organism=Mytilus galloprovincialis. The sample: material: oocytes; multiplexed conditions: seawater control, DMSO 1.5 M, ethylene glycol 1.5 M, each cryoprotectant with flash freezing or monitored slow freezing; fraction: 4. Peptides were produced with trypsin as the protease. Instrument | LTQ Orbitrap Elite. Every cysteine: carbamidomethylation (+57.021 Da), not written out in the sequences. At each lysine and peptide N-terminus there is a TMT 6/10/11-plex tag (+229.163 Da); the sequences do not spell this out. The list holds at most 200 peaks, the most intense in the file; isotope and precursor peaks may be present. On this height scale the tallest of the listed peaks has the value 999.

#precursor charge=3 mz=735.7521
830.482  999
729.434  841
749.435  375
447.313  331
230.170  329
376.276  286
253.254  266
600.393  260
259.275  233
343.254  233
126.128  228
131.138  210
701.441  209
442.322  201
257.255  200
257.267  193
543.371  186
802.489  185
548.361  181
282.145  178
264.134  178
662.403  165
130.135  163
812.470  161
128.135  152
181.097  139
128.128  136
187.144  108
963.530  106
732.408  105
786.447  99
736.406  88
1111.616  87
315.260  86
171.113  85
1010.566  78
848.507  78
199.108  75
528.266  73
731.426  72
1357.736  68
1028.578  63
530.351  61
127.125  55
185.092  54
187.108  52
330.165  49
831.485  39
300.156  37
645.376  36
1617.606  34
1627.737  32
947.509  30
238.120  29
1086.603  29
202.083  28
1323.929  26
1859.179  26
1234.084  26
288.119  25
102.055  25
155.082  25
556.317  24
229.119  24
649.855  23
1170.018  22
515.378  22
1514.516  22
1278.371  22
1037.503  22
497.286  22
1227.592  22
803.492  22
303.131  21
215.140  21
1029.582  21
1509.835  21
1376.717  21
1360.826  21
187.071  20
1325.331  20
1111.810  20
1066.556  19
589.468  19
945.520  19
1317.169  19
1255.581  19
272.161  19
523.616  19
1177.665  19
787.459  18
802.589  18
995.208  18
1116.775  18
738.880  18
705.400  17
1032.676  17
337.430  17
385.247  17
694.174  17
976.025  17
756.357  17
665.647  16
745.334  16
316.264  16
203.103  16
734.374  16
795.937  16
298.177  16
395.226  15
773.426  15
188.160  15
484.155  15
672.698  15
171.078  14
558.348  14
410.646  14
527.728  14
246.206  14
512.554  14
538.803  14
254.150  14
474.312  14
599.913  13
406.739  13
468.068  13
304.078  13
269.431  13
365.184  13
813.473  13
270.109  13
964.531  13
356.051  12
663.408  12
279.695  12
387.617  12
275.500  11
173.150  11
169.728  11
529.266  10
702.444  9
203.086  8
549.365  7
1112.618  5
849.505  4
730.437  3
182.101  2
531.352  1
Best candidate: IVTGETPTTIDVSNTAK
Estimated confidence: 0.99
Elemental formula: C90[13C]8H167N21[15N]2O33; Precursor mass error: +1.8 ppm; Backbone bonds with an ion: 14 of 16; From protein: Hemicentin (MGAL_10B047027, A0A8B6FU41); Residues: 1986-2002; Order not shown by the fragments: P7-T8, T9-I10
Ion assignments:
| m/z | ion |
|---|---|
| 830.482 | b6 |
| 729.434 | b5 |
| 749.435 | y5 |
| 447.313 | y2 |
| 230.170 | intact tag |
| 376.276 | y1 |
| 600.393 | b4 |
| 343.254 | b1 |
| 126.128 | tag reporter |
| 131.138 | tag reporter |
| 701.441 | a5 |
| 442.322 | b2 |
| 543.371 | b3 |
| 802.489 | a6 |
| 548.361 | y3 |
| 282.145 | TPT-H2O internal |
| 662.403 | y4 |
| 130.135 | tag reporter |
| 812.470 | b6-H2O |
| 128.135 | tag reporter |
| 181.097 | TP-H2O internal |
| 128.128 | tag reporter |
| 187.144 | TI-CO internal |
| 963.530 | y7 |
| 732.408 | y5-NH3 |
| 1111.616 | b9-H2O |
| 315.260 | a1 |
| 171.113 | TP-CO internal |
| 1010.566 | b8-H2O |
| 848.507 | y6 |
| 199.108 | TP internal |
| 528.266 | PTTID internal |
| 731.426 | y5-H2O |
| 1357.736 | b11 |
| 1028.578 | b8 |
| 530.351 | y3-H2O |
| 127.125 | tag reporter |
| 185.092 | TT-H2O internal |
| 187.108 | VS internal |
| 330.165 | TID internal |
| 831.485 | b6 iso1 |
| 300.156 | TPT internal |
| 645.376 | y4-NH3 |
| 202.083 | SN internal |
| 288.119 | TGE internal |
| 102.055 | E immonium |
| 229.119 | ID internal |
| 515.378 | a3 |
| 803.492 | a6 iso1 |
| 303.131 | SNT internal |
| 215.140 | TI internal |
| 1029.582 | b8 iso1 |
| 187.071 | GE internal |
| 945.520 | y7-H2O |
| 1177.665 | y9 |
| 316.264 | a1 iso1 |
| 203.103 | TT internal |
| 813.473 | b6-H2O iso1 |
| 270.109 | TGE-H2O internal |
| 964.531 | y7 iso1 |
| 663.408 | y4 iso1 |
| 529.266 | PTTID internal iso1 |
| 702.444 | a5 iso1 |
| 203.086 | SN internal iso1 |
| 549.365 | y3 iso1 |
| 1112.618 | b9-H2O iso1 |
| 849.505 | y6 iso1 |
| 730.437 | b5 iso1 |
| 182.101 | TP-H2O internal iso1 |
| 531.352 | y3-H2O iso1 |